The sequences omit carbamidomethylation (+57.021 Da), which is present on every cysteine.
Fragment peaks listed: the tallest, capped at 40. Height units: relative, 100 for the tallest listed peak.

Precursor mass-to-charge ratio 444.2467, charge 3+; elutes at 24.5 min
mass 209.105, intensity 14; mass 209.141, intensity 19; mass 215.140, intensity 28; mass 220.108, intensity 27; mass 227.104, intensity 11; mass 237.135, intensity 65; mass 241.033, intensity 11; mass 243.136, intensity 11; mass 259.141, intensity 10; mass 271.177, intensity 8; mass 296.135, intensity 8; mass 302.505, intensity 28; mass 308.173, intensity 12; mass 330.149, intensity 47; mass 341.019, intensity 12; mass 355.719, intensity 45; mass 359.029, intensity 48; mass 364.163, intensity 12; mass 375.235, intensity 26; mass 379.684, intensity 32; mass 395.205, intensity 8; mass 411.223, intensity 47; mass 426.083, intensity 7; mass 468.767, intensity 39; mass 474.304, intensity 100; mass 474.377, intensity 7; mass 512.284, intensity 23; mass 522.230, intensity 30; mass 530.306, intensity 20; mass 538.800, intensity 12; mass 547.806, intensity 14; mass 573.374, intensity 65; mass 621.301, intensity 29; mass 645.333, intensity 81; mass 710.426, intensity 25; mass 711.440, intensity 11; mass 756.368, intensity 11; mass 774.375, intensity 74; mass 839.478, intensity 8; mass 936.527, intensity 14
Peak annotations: 375.235 y3 | 474.304 y4 | 573.374 y5 | 710.426 y6 | 355.719 y6++ | 839.478 y7 | 936.527 y8 | 468.767 y8++ | 512.284 y9++ | 547.806 y10++ | 411.223 y11+++ | 237.135 b2 | 308.173 b3 | 395.205 b4 | 621.301 b6 | 379.684 b7++ | 259.141 y2-NH3 | 538.800 y10-H2O++ | 209.141 a2 | 209.105 internal HA | 227.104 internal PE | 296.135 internal HAS | 364.163 internal PEH
Likeliest peptide: VHASPEHVVVTR
Confidence: confident, 99%
Share of listed intensity explained: 58%; Bonds covered: 9 of 11; Protein: Inter-alpha-trypsin inhibitor heavy chain H4 (ITIH4, Q14624); Taxon: Homo sapiens; Cleavage: one end was not made by the enzyme

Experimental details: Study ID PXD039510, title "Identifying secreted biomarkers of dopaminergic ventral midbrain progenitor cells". Sample: Homo sapiens. Recorded for this sample: method: label-free LC-MS/MS, Q Exactive HF-X. Protein digestion was performed with trypsin. Precursors were fragmented using HCD.